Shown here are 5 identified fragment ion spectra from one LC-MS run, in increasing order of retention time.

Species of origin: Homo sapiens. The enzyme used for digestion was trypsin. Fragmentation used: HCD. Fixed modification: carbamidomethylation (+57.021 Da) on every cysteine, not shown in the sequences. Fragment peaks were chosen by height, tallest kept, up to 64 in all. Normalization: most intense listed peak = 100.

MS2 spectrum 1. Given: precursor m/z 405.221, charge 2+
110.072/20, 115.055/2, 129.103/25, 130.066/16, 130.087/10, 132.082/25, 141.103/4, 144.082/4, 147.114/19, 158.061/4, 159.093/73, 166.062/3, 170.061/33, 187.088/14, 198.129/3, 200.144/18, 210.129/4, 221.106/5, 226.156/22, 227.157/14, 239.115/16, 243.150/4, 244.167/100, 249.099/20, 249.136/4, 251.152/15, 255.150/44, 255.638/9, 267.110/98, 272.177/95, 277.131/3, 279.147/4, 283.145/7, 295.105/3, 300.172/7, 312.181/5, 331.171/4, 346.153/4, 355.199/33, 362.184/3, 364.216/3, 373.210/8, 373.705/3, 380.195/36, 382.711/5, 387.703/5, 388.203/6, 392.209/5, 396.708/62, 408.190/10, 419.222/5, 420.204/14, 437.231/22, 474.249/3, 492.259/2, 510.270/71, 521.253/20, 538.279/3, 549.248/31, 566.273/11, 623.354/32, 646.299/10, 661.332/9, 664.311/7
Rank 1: WIHEPK
Match confidence: 99%
Fragment annotation: 244.167 is y2 | 267.110 is HE internal | 272.177 is a2 | 159.093 is Imm-W | 510.270 is y4 | 396.708 is precursor-NH3++ | 380.195 is IHE internal | 355.199 is y3-H2O | 623.354 is y5 | 129.103 is y1-H2O | 437.231 is b3 | 226.156 is y2-H2O | 249.099 is HE-H2O internal | 110.072 is Imm-H | 147.114 is y1 | 239.115 is HE-CO internal | 251.152 is IH internal | 566.273 is b4 | 130.087 is y1-NH3 | 255.638 is y4++ | 373.210 is y3 | 300.172 is b2 | 419.222 is b3-H2O | 312.181 is y5++ | 538.279 is a4 | 362.184 is IHE-H2O internal | 492.259 is y4-H2O

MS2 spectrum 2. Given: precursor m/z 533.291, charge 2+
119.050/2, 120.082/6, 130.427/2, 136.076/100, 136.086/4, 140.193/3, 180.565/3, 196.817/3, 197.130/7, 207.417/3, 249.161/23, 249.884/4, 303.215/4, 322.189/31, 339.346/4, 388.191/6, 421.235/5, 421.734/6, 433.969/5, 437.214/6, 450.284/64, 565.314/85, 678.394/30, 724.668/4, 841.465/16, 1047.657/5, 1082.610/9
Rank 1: (pyro)-QLYIDFRK
Match confidence: 99%
Fragment annotation: 136.076 is Imm-Y | 565.314 is y4 | 450.284 is y3 | 678.394 is y5 | 841.465 is y6 | 197.130 is a2 | 388.191 is b3 | 120.082 is Imm-F | 421.235 is y6++ | 303.215 is y2

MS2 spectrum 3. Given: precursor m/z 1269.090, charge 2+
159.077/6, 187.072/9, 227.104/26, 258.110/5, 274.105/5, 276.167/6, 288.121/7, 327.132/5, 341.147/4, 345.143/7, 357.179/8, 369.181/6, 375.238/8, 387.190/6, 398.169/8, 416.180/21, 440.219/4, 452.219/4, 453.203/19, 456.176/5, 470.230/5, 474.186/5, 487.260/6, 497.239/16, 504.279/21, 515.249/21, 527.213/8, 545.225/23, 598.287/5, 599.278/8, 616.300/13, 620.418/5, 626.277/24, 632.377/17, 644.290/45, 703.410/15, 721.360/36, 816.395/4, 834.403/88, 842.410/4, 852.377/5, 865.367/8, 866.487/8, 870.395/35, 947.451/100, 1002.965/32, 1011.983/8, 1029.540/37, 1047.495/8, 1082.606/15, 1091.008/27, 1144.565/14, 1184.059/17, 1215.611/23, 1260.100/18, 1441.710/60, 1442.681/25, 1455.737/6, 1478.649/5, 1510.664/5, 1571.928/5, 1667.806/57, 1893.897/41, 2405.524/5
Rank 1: VAGESAEPEPEPEADYYAKEVTR
Match confidence: 99%
Fragment annotation: 947.451 is y16++ | 834.403 is y14++ | 1441.710 is y12 | 1667.806 is y14 | 644.290 is b7 | 1893.897 is y16 | 1029.540 is y8 | 721.360 is y12++ | 870.395 is b9 | 1002.965 is y17-H2O++ | 1091.008 is y19++ | 227.104 is EP internal | 626.277 is b7-H2O | 1215.611 is y10 | 515.249 is b6 | 504.279 is y4 | 453.203 is EPEP internal | 1260.100 is precursor-H2O++ | 1184.059 is y21++ | 632.377 is y5 | 497.239 is b6-H2O | 703.410 is y6 | 1144.565 is y9 | 616.300 is a7 | 187.072 is GE internal | 375.238 is y3 | 866.487 is y7 | 1047.495 is y18++ | 357.179 is b4 | 1011.983 is y17++ | 288.121 is ESA internal | 345.143 is AGES internal | 276.167 is y2 | 487.260 is y4-NH3 | 159.077 is SA internal | 274.105 is GES internal | 852.377 is b9-H2O | 258.110 is AGE internal

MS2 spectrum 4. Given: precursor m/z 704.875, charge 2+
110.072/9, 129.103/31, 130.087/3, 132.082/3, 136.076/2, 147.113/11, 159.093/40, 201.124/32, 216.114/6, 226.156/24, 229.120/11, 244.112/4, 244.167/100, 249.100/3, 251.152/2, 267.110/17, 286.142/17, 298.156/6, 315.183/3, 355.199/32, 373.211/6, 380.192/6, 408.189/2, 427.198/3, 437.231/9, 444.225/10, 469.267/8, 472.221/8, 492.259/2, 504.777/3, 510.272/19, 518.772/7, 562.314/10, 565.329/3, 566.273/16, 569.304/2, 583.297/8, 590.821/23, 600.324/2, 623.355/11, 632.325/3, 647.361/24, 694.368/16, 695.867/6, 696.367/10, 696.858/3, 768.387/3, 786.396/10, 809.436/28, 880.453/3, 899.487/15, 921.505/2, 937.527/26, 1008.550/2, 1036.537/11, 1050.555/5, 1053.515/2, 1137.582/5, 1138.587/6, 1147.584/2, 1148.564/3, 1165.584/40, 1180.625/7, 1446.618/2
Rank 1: DLGWKWIHEPK
Match confidence: 99%
Fragment annotation: 244.167 is y2 | 1165.584 is b9 | 159.093 is Imm-W | 355.199 is y3-H2O | 201.124 is a2 | 129.103 is y1-H2O | 809.436 is y6 | 937.527 is y7 | 226.156 is y2-H2O | 647.361 is y10++ | 590.821 is y9++ | 510.272 is y4 | 267.110 is HE internal | 286.142 is b3 | 566.273 is WIHE internal | 899.487 is b7 | 623.355 is y5 | 229.120 is b2 | 147.113 is y1 | 1036.537 is b8 | 562.314 is y8++ | 444.225 is a4 | 696.367 is precursor-NH3++ | 786.396 is b6 | 437.231 is WIH internal | 110.072 is Imm-H | 583.297 is b9++ | 469.267 is y7++ | 472.221 is b4 | 518.772 is b8++ | 1180.625 is y9 | 373.211 is y3 | 380.192 is IHE internal | 695.867 is precursor-H2O++ | 315.183 is WK internal | 1148.564 is b9-NH3 | 130.087 is y1-NH3 | 249.100 is HE-H2O internal | 565.329 is KWIH internal | 768.387 is b6-H2O | 1008.550 is a8 | 251.152 is IH internal | 492.259 is y4-H2O | 1147.584 is b9-H2O | 600.324 is b5

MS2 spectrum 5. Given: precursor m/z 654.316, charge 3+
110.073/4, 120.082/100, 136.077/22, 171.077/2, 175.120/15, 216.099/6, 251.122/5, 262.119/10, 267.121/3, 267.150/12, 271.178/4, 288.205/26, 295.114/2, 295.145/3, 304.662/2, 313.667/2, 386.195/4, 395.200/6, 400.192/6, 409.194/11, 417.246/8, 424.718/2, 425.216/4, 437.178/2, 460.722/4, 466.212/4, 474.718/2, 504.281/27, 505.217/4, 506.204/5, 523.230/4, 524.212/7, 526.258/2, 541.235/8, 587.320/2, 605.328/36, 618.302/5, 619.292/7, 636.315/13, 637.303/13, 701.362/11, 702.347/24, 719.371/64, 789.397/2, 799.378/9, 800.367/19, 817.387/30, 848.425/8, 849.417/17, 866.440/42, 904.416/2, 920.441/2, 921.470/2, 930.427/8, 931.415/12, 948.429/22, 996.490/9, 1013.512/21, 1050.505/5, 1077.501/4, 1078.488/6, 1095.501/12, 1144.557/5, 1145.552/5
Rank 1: QSTHSIYMFFNTSELR
Match confidence: 99%
Fragment annotation: 120.082 is Imm-F | 719.371 is y6 | 866.440 is y7 | 605.328 is y5 | 817.387 is b7 | 504.281 is y4 | 288.205 is y2 | 702.347 is y6-NH3 | 136.077 is Imm-Y | 948.429 is b8 | 1013.512 is y8 | 800.367 is b7-NH3 | 849.417 is y7-NH3 | 175.120 is y1 | 637.303 is b6-NH3 | 636.315 is b6-H2O | 1095.501 is b9 | 267.150 is FF-CO internal | 409.194 is b7++ | 701.362 is y6-H2O | 262.119 is b5-H2O++ | 996.490 is y8-NH3 | 799.378 is b7-H2O | 930.427 is b8-H2O | 541.235 is b5 | 848.425 is y7-H2O | 417.246 is y3 | 524.212 is b5-NH3 | 216.099 is b2 | 400.192 is b7-H2O++ | 1145.552 is y9 iso1 | 1144.557 is y9 | 271.178 is y2-NH3 | 523.230 is b5-H2O | 110.073 is Imm-H | 295.145 is FF internal | 474.718 is b8++ | 437.178 is b4-NH3 | 295.114 is YM internal | 789.397 is a7 | 424.718 is y7-H2O++ | 587.320 is y5-H2O